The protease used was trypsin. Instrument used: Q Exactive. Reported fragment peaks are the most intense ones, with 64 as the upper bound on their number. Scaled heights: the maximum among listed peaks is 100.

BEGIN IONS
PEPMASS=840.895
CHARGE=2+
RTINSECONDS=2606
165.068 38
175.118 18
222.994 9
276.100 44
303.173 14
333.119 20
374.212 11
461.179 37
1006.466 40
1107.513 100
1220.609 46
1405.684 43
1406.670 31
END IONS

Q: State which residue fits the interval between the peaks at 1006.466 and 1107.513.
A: Subtraction gives 101.047, which matches the residue mass of threonine (T) (101.048).

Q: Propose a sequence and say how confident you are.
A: M(+15.99)QGQITSGTNC(+57.02)IAQR
Probability: 99%

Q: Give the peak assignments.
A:
  1107.51 y10
  1220.61 y11
  276.10 b2
  1405.68 y13
  1006.47 y9
  461.18 b4
  333.12 b3
  175.12 y1
  303.17 y2
  374.21 y3

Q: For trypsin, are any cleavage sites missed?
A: Zero.

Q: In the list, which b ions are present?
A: b2, b3 and b4.

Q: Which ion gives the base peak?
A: You are looking at y10 at m/z 1107.513, which corresponds to the last 10 residues (TSGTNCIAQR), charge 1+.